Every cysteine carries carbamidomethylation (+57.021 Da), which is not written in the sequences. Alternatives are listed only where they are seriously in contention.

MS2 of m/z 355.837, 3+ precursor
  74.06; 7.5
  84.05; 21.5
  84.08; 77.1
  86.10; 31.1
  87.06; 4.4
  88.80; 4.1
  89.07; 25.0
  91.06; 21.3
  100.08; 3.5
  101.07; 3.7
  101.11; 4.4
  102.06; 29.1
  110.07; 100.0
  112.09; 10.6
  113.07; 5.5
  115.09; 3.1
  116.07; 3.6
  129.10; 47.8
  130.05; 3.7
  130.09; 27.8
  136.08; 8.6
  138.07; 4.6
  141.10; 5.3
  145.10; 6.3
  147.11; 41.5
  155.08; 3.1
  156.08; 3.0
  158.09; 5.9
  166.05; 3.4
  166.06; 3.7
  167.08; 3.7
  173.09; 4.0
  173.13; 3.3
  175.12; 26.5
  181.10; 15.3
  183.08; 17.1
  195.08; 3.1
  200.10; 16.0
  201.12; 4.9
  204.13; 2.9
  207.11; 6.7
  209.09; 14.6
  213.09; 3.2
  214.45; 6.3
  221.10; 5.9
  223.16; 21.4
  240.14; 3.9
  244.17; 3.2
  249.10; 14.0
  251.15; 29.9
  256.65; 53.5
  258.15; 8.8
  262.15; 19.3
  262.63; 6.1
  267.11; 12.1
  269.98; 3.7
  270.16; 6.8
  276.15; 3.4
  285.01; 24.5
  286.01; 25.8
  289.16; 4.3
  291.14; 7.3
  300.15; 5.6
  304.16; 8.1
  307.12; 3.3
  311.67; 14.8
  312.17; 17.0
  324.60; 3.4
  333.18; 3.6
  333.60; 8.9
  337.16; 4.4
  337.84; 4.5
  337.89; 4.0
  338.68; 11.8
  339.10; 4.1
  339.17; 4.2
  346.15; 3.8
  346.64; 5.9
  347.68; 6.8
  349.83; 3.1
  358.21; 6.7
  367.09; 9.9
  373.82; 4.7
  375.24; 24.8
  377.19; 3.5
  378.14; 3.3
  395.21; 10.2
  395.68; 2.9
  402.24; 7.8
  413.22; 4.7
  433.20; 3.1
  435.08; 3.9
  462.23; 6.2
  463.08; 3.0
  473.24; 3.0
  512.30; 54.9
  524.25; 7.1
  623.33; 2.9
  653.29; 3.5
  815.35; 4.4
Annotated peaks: 74.06 -> y1++, 84.05 -> E-H2O immonium, 84.08 -> K-NH3 immonium, 86.10 -> L/I immonium, 101.11 -> K immonium, 102.06 -> E immonium, 110.07 -> H immonium, 129.10 -> y1-H2O+, 130.09 -> y1-NH3+, 147.11 -> y1+, 207.11 -> y3++, 223.16 -> a2+, 251.15 -> b2+, 258.15 -> y2-H2O+, 262.63 -> b5++, 276.15 -> y2+, 349.83 -> p-H2O+++, 377.19 -> b4-H2O+, 395.21 -> b4+, 395.68 -> b7++, 413.22 -> y3+, 524.25 -> b5+, 653.29 -> b6+, 815.35 -> y7+
Leading candidate: HLSGEEHEK (confident, 99%)
PTMs: none
Matched intensity: 42%
Cleavages seen: 6 of 8
Species: Homo sapiens

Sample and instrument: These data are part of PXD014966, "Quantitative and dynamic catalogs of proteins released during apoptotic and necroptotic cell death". The sample analysed here came from Homo sapiens. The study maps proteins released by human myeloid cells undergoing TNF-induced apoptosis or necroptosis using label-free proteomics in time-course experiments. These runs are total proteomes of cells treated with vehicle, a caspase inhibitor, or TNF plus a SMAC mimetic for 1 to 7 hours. Urea denaturation and sonication, DTT reduction, iodoacetamide alkylation, LysC/trypsin overnight digestion, C18 StageTip cleanup; label-free LC-MS/MS on Orbitrap instruments. Conditions of this sample: time: 3 h; method: label-free. Proteins were proteolysed with trypsin. Which fragmentation method? HCD.